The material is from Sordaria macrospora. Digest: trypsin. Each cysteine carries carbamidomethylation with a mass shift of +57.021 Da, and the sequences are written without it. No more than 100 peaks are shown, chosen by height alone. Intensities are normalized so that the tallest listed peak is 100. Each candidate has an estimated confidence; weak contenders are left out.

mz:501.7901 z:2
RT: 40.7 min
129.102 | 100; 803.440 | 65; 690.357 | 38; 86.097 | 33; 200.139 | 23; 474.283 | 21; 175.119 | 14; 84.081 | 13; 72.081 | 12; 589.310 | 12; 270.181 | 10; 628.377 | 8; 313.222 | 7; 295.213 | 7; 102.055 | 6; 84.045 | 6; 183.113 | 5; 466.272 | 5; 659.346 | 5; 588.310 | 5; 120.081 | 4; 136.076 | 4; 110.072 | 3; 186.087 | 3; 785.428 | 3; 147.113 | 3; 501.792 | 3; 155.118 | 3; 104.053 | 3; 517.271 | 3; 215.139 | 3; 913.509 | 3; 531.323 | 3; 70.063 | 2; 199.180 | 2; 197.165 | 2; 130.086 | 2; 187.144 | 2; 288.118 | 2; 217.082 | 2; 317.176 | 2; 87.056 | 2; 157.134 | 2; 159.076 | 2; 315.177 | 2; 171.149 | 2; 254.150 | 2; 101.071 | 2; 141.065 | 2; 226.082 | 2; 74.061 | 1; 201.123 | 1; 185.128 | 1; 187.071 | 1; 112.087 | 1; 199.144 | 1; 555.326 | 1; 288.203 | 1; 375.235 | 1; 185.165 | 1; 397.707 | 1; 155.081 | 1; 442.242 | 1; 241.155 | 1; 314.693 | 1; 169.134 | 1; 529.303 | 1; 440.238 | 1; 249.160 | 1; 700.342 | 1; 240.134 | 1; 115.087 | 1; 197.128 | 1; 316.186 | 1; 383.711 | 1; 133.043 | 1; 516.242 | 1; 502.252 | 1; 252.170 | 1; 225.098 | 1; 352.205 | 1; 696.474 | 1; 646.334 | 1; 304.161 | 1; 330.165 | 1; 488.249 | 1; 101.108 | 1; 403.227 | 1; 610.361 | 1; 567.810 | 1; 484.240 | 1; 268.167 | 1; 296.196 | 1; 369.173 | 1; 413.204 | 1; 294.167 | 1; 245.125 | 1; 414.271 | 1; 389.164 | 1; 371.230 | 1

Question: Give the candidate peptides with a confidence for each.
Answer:
#1 AKLTDWLR, 0.99

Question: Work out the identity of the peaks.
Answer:
175.119	y1
288.203	y2
474.283	y3
589.310	y4
690.357	y5
803.440	y6
466.272	y7++
200.139	b2
313.222	b3
414.271	b4
529.303	b5
785.428	y6-H2O
183.113	b2-NH3
295.213	b3-H2O
296.196	b3-NH3
501.792	p++
187.144	LT-CO internal
197.128	LT-H2O internal
215.139	LT internal
217.082	TD internal
330.165	LTD internal
516.242	LTDW internal
74.061	imm. T
84.081	imm. K-NH3
86.097	imm. L/I
101.108	imm. K
112.087	imm. R-NH3
Probably mixed in: ANLSEESLAANVER/3 at m/z 501.59, with b2 186.087, y2 304.161, y3 403.227, y4 517.271, y5 588.310, y6 659.346